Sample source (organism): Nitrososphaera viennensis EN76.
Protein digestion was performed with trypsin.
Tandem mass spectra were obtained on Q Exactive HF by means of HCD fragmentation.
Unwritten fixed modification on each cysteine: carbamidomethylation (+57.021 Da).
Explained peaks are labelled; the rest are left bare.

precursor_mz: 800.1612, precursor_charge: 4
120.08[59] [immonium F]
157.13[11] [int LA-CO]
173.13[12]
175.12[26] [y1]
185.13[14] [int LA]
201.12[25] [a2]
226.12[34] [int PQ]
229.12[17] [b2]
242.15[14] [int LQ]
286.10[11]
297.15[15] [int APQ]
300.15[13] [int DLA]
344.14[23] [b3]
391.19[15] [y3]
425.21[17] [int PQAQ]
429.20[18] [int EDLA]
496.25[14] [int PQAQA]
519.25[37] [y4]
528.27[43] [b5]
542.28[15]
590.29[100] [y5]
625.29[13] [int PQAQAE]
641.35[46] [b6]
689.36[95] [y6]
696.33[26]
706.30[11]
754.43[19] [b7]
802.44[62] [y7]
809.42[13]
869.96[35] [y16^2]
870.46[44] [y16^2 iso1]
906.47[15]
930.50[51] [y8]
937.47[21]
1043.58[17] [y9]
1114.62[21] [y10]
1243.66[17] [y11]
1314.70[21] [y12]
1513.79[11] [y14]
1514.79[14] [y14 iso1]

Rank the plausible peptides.
VEDLAILSTDPSFAPQAQAEALQLVAQTDR (high)

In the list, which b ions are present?
b2, b3, b5, b6 and b7.

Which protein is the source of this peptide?
Uncharacterized protein (NVIE_017570, A0A060HLC3), residues 178 to 207.

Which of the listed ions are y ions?
y1, y3, y4, y5, y6, y7, y8, y9, y10, y11, y12, y14 and y16.

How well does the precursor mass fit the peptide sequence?
Error -3.0 ppm vs. calculated m/z 800.1636.